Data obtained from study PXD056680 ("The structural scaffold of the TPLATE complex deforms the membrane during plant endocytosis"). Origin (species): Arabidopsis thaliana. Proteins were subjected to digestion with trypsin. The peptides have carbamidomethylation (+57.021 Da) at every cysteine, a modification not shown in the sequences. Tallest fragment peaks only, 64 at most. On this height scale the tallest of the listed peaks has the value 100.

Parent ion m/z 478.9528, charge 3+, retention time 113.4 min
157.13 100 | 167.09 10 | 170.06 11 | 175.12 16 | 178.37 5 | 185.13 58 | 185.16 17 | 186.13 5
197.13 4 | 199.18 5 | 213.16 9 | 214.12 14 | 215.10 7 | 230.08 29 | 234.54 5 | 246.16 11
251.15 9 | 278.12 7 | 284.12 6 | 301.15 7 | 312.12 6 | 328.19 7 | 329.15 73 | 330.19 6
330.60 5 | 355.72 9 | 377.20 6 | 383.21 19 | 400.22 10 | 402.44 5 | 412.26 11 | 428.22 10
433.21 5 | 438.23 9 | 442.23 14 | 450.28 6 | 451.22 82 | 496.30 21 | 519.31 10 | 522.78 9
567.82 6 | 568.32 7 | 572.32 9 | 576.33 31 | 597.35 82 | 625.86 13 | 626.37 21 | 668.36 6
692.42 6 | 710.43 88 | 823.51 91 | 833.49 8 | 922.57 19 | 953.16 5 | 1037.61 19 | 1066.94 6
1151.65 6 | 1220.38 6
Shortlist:
1. ALVNDVLLTLHAR [near certain]
Mods: none
Calculated mass: 1433.8354 Da
Matched intensity: 75%
Backbone bonds with an ion: 11 of 12
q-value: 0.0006
Neutral mass: 1433.837 Da
Fragment annotation:
157.13 100 "a2+" | 167.09 10 "?" | 170.06 11 "?" | 175.12 16 "y1+" | 178.37 5 "?" | 185.13 58 "b2+" | 185.16 17 "internal LV-CO" | 186.13 5 "?"
197.13 4 "?" | 199.18 5 "?" | 213.16 9 "internal LV" | 214.12 14 "internal VN" | 215.10 7 "internal DV" | 230.08 29 "internal ND" | 234.54 5 "?" | 246.16 11 "y2+"
251.15 9 "internal LH" | 278.12 7 "?" | 284.12 6 "?" | 301.15 7 "?" | 312.12 6 "?" | 328.19 7 "internal DVL" | 329.15 73 "internal VND" | 330.19 6 "?"
330.60 5 "?" | 355.72 9 "y6++" | 377.20 6 "?" | 383.21 19 "y3+" | 400.22 10 "?" | 402.44 5 "?" | 412.26 11 "y7++" | 428.22 10 "internal VNDV"
433.21 5 "?" | 438.23 9 "?" | 442.23 14 "internal LVND" | 450.28 6 "?" | 451.22 82 "?" | 496.30 21 "y4+" | 519.31 10 "y9++" | 522.78 9 "?"
567.82 6 "y10-NH3++" | 568.32 7 "y10-NH3++ M+1" | 572.32 9 "?" | 576.33 31 "y10++" | 597.35 82 "y5+" | 625.86 13 "y11++" | 626.37 21 "?" | 668.36 6 "?"
692.42 6 "y6-H2O+" | 710.43 88 "y6+" | 823.51 91 "y7+" | 833.49 8 "?" | 922.57 19 "y8+" | 953.16 5 "?" | 1037.61 19 "y9+" | 1066.94 6 "?"
1151.65 6 "y10+" | 1220.38 6 "?"